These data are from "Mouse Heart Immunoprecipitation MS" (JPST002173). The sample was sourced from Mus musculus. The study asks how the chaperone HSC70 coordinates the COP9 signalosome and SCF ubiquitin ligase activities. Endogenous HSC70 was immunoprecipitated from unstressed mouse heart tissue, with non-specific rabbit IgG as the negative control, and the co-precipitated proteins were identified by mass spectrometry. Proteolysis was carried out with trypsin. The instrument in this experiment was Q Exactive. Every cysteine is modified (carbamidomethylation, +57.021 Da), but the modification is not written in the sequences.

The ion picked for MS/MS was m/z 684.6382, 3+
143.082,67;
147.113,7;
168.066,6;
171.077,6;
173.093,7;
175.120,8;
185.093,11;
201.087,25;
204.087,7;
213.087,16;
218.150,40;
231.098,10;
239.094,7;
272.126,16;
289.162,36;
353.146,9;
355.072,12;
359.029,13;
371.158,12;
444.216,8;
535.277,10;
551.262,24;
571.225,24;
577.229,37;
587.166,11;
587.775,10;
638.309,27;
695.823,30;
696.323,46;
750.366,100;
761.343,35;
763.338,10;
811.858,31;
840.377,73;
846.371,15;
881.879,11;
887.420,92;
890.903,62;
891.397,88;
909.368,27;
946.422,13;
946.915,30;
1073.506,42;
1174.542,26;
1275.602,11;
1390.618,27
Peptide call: AAETGTMDTTWHGSASTEAK
How sure: 0.99
Mods: none
Chemical formula: C84H130N24O34S
Precursor mass error: +1.3 ppm
Matched intensity: 78%
Cleavages seen: 14 of 19
Protein match: Protein prune homolog 2 (Prune2, Q52KR3)
Protein positions: 1774-1793
Protein's organism: Mus musculus
Neutral mass: 2050.893 Da
Peak identities:
* 143.082 = b(2)
* 147.113 = y(1)
* 173.093 = internal AE-CO
* 201.087 = internal AE
* 213.087 = internal ET-H2O
* 218.150 = y(2)
* 231.098 = internal ET
* 272.126 = b(3)
* 444.216 = y(9)(2+)
* 535.277 = y(5)
* 587.775 = y(11)(2+)
* 638.309 = y(12)(2+)
* 695.823 = y(13)(2+)
* 696.323 = y(13)(2+) 13C
* 750.366 = y(8)
* 761.343 = y(14)(2+)
* 811.858 = y(15)(2+)
* 840.377 = y(16)(2+)
* 881.879 = y(17)-H2O(2+)
* 887.420 = y(9)
* 890.903 = y(17)(2+)
* 891.397 = y(17)(2+) 13C
* 946.422 = y(18)-H2O(2+)
* 946.915 = y(18)-NH3(2+)
* 1073.506 = y(10)
* 1174.542 = y(11)
* 1275.602 = y(12)
* 1390.618 = y(13)